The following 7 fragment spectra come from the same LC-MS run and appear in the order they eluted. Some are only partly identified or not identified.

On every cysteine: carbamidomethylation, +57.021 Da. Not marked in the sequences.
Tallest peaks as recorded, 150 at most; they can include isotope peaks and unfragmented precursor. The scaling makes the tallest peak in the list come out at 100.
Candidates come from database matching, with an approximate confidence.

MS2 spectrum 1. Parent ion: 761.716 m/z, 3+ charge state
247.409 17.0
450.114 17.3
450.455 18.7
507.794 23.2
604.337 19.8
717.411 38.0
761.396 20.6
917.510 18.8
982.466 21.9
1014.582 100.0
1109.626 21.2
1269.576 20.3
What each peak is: 604.337 = y6 | 717.411 = y7 | 1014.582 = y10 | 507.794 = y10(2+) | 1269.576 = b12
Rank 1: VGSDTTNDKSTYPSLLSLEGAK
Match probability: 0.60

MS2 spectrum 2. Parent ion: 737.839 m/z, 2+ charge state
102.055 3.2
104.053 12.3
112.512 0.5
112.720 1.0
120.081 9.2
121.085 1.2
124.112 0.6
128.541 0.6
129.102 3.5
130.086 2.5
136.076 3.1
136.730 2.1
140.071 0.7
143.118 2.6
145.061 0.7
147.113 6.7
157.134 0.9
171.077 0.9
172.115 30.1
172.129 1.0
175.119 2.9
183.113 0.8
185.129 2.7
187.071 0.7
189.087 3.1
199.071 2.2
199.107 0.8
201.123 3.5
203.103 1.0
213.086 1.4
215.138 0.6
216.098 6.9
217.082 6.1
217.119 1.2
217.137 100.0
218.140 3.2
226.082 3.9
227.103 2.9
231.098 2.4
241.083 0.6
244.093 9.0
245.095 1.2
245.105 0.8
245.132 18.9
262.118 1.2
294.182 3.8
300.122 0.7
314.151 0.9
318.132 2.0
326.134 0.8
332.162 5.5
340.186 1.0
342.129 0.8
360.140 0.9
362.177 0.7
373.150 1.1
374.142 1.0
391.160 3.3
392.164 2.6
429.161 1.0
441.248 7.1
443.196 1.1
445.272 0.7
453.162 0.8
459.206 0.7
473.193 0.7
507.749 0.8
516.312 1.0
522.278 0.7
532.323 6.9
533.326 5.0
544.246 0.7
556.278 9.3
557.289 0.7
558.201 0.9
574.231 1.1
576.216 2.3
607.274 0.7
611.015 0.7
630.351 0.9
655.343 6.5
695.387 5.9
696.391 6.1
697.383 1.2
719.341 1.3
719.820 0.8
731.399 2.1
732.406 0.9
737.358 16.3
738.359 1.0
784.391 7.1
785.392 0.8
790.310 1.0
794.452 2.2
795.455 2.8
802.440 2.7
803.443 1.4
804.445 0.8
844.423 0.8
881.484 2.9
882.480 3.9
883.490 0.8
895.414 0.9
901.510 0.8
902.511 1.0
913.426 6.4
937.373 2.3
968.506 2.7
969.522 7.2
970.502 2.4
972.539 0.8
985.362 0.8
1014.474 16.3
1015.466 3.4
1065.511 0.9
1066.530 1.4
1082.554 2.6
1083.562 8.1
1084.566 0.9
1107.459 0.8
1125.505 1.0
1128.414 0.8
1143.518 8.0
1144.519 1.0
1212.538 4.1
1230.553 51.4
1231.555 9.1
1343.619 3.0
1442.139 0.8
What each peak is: 147.113 = y1 | 294.182 = y2 | 441.248 = y3 | 556.278 = y4 | 655.343 = y5 | 784.391 = y6 | 913.426 = y7 | 1014.474 = y8 | 507.749 = y8(2+) | 1143.518 = y9 | 1230.553 = y10 | 1343.619 = y11 | 245.132 = b2 | 332.162 = b3 | 129.102 = y1-H2O | 130.086 = y1-NH3 | 895.414 = y7-H2O | 1125.505 = y9-H2O | 1212.538 = y10-H2O | 607.274 = y10-NH3(2+) | 314.151 = b3-H2O | 443.196 = b4-H2O | 544.246 = b5-H2O | 217.137 = a2 | 183.113 = int IS-H2O | 189.087 = int SE-CO | 199.071 = int SE-H2O | 201.123 = int IS | 203.103 = int ET-CO | 213.086 = int ET-H2O | 217.082 = int SE | 231.098 = int ET | 342.129 = int ETE-H2O | 360.140 = int ETE | 459.206 = int TEEV | 102.055 = imm E | 104.053 = imm M | 120.081 = imm F | 121.085 = imm F iso1 | 218.140 = a2 iso1 | 785.392 = y6 iso1 | 1144.519 = y9 iso1 | 1231.555 = y10 iso1
Rank 1: MISETEEVDFFK
Match probability: 0.99
Modified residues: none
Explained intensity: 61%
Residues whose order the peaks leave open: none
Apparently also in the isolation window: NEFNSSVYPFIR (2+, m/z 736.86): 175.119 = y1 | 244.093 = b2 | 391.160 = b3 | 532.323 = y4 | 695.387 = y5 | 794.452 = y6 | 881.484 = y7 | 1082.554 = y9

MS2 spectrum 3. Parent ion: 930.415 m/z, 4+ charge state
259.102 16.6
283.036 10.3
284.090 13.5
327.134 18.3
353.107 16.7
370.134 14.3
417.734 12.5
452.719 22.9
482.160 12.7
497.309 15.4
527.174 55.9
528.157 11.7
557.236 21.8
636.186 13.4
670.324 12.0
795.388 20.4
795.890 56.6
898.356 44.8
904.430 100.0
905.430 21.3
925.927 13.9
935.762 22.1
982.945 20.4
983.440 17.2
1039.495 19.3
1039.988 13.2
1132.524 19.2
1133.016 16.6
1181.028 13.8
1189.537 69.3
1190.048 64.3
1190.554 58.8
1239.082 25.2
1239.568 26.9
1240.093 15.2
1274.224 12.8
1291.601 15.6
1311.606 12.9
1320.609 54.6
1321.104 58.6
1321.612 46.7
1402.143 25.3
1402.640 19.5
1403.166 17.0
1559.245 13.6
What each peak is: 557.236 = y4 | 670.324 = y5 | 904.430 = y7 | 452.719 = y7(2+) | 1291.601 = y11 | 982.945 = y16(2+) | 1039.495 = y17(2+) | 1132.524 = y18(2+) | 1189.537 = y19(2+) | 1239.082 = y20(2+) | 1320.609 = y21(2+) | 1402.143 = y22(2+) | 1181.028 = y19-NH3(2+) | 1311.606 = y21-H2O(2+) | 284.090 = b3-H2O | 527.174 = b5-H2O | 528.157 = b5-NH3 | 898.356 = b9-H2O | 925.927 = p-H2O(4+) | 259.102 = int SGN | 327.134 = int YY | 905.430 = y7 iso1 | 983.440 = y16(2+) iso1 | 1039.988 = y17(2+) iso1 | 1133.016 = y18(2+) iso1 | 1190.048 = y19(2+) iso1 | 1190.554 = y19(2+) iso2 | 1321.104 = y21(2+) iso1 | 1321.612 = y21(2+) iso2 | 1402.640 = y22(2+) iso1
Rank 1: EGDNESGNLYYVNWLDWKDETGQTPHLCYSK
Match probability: 0.90
Modified residues: only the fixed ones
Explained intensity: 77%
Residues whose order the peaks leave open: E1-L9, D16-E20, T21-T24, P25-H26, C28-K31

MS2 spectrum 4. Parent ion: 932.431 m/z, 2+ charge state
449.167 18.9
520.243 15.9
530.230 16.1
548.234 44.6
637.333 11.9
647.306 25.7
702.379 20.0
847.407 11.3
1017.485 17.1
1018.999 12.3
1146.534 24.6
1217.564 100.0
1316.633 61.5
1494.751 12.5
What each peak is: 647.306 = y5 | 1217.564 = b11
Rank 1: MSQLVYFSSSSENTQR
Match probability: 0.60

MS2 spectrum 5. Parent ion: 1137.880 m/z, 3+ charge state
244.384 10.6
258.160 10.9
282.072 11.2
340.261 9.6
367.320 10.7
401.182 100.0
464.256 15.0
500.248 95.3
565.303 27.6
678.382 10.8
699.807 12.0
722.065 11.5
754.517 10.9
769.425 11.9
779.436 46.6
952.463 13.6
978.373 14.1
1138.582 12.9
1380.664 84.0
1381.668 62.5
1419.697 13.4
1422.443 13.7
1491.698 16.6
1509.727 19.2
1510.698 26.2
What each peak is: 464.256 = y4 | 565.303 = y5 | 678.382 = y6 | 779.436 = y7 | 1380.664 = y13 | 1509.727 = y14 | 401.182 = b3 | 500.248 = b4 | 769.425 = b7 | 1491.698 = y14-H2O | 1381.668 = y13 iso1
Rank 1: DVWVIGVDKDQYAEGQVEGTDDNVTLTSMVK
Match probability: 0.90
Modified residues: none
Explained intensity: 73%
Residues whose order the peaks leave open: D1-W3, I5-V7, D8-V17, G19-V24, S28-K31

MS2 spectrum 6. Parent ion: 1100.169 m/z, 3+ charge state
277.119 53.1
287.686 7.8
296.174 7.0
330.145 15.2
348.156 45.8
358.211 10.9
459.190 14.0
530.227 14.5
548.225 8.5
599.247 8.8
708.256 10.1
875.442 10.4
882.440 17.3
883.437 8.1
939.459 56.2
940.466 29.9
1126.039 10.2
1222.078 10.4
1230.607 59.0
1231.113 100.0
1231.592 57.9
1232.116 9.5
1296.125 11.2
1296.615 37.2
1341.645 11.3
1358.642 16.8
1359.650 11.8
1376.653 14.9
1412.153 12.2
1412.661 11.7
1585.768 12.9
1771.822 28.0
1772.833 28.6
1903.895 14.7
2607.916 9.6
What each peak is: 882.440 = y9 | 939.459 = y10 | 1230.607 = y12 | 1358.642 = y13 | 1585.768 = y15 | 1771.822 = y17 | 1296.125 = y24(2+) | 348.156 = b3 | 548.225 = b5 | 708.256 = b6 | 1222.078 = y23-NH3(2+) | 330.145 = b3-H2O | 459.190 = b4-H2O | 530.227 = b5-H2O | 277.119 = int FE | 358.211 = int PIF | 883.437 = y9 iso1 | 940.466 = y10 iso1 | 1359.650 = y13 iso1 | 1772.833 = y17 iso1
Rank 1: EAFEACMPIFSLMGENIQYQGPAGSGQHTK
Match probability: 0.90
Modified residues: only the fixed ones
Explained intensity: 59%
Residues whose order the peaks leave open: E1-F3, E4-A5, M7-M13, G14-E15, N16-I17, Y19-Q20, P22-K30

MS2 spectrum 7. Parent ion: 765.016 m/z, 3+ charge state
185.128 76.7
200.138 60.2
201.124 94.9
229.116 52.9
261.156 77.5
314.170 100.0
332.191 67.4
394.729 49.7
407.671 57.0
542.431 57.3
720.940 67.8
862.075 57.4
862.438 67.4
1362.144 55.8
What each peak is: 261.156 = y2 | 332.191 = y3 | 185.128 = b2 | 314.170 = b3
Rank 1: AIEINGFEDDLEDLEEEAKN
Match probability: 0.60

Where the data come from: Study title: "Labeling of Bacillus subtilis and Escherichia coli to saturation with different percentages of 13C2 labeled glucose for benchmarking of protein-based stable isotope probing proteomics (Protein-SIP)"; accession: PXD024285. The study covers Escherichia coli and Bacillus subtilis subsp. subtilis 6051-HGW. Conditions of this sample: strain: ATCC 6051; material: cells; medium: Bacillus minimal medium with glucose; treatment: glucose-2-13C labeling; dose: 0% 13C2 glucose (natural abundance). Proteins were subjected to digestion with trypsin. Run on Q Exactive Plus, fragmented with HCD.